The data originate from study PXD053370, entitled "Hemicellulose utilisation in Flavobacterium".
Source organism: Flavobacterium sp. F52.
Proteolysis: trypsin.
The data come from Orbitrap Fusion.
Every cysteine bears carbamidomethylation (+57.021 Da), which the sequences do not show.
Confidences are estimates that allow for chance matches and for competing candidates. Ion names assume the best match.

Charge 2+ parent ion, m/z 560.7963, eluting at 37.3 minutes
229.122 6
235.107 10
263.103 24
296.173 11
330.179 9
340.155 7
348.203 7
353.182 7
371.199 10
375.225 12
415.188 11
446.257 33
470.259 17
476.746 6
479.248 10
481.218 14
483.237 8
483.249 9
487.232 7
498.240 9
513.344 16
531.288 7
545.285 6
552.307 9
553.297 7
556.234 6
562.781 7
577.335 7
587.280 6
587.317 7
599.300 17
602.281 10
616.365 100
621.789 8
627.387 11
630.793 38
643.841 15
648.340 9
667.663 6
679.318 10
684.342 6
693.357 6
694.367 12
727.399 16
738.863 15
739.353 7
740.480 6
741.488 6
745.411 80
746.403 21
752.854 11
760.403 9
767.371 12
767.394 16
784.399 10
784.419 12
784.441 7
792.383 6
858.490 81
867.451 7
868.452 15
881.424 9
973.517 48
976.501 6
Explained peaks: a2 (235.107); b2 (263.103); y3 (375.225); y4 (446.257); y6 (616.365); y7-H2O (727.399); y7 (745.411); y8 (858.490); y9 (973.517)
Interpretation: FDLEGIAEVK [very high]
Chemical formula: C51H81N11O17; Theoretical neutral mass: 1119.5812 Da; Precursor error: -2.8 ppm; Matched intensity: 42%; Bonds covered: 6 of 9; Neutral mass: 1119.578 Da; Residues the ladder does not order: G5-I6, E8-K10